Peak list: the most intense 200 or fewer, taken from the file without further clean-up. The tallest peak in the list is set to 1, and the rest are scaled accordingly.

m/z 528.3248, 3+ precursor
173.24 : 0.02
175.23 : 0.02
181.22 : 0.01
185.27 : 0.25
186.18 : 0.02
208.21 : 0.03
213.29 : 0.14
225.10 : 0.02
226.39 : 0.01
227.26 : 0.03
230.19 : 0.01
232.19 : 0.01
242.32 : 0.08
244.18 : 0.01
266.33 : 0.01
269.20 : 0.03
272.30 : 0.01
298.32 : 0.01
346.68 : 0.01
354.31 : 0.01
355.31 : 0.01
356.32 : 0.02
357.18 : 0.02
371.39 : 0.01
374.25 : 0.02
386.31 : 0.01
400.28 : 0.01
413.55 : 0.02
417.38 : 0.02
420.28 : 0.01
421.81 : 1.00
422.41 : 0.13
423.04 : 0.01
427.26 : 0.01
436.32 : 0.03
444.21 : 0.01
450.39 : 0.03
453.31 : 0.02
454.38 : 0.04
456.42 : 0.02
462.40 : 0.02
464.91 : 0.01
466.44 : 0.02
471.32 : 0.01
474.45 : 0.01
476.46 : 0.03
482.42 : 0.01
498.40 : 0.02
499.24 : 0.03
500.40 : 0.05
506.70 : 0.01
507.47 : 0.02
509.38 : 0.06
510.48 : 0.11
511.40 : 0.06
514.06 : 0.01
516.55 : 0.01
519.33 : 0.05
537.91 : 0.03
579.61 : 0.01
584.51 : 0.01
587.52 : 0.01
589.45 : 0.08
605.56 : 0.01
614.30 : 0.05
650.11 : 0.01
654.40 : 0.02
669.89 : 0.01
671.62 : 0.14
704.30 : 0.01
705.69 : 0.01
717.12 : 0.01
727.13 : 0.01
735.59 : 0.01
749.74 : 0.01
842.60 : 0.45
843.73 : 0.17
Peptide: LQDLVDK[Carbamidomethyl]LQVKVK (confidence 30%) / LQDLVD[Carbamidomethyl]KLQVKVK (confidence 15%) / LQDLVDKLQVK[Carbamidomethyl]VK (confidence 10%)
The peaks do not settle the modification site.
Precursor neutral mass: 1581.953 Da
Fragment assignments for the first candidate: 671.62 y11^2, 242.32 b2, 450.39 y7^2, 453.31 b4-17

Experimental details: Taxonomy: Mus musculus. The proteins had been digested by trypsin. Spectra were acquired by CID fragmentation; the instrument was LTQ Orbitrap Elite. Fragment m/z values are accurate only to about 0.5.